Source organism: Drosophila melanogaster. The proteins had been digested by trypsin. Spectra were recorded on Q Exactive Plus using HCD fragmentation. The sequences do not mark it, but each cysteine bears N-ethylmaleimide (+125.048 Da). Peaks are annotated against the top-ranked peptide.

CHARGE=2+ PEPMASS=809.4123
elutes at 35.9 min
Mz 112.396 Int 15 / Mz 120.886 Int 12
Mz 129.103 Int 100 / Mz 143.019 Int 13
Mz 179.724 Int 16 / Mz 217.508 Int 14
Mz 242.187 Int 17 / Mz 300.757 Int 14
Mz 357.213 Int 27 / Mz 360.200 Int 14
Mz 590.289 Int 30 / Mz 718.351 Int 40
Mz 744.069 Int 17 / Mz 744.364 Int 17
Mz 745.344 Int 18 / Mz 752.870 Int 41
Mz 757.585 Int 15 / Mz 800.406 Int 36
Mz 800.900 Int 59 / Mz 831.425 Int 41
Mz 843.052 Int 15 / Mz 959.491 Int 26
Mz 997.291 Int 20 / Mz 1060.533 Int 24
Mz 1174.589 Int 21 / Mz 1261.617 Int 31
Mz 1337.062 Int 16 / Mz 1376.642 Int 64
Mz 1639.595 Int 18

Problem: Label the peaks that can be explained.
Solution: 242.187 b2, 357.213 b3, 360.200 y3, 590.289 y5, 718.351 y6, 744.364 y13-NH3++, 752.870 y13++, 800.406 precursor-H2O++, 800.900 precursor-NH3++, 831.425 y7, 959.491 y8, 1060.533 y9, 1174.589 y10, 1261.617 y11, 1376.642 y12

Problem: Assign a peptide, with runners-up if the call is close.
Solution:
  IKDSNTQLQTENAR [very strong]

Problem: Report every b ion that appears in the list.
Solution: b2 and b3.

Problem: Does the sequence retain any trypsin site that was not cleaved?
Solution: The missed-cleavage count is 1, with no cut after K2.

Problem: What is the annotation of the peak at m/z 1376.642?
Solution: The ion y12 accounts for m/z 1376.642: the last 12 residues (DSNTQLQTENAR), charge 1+.

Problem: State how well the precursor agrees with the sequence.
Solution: The mass error is -1.1 ppm, as the calculated m/z is 809.4132.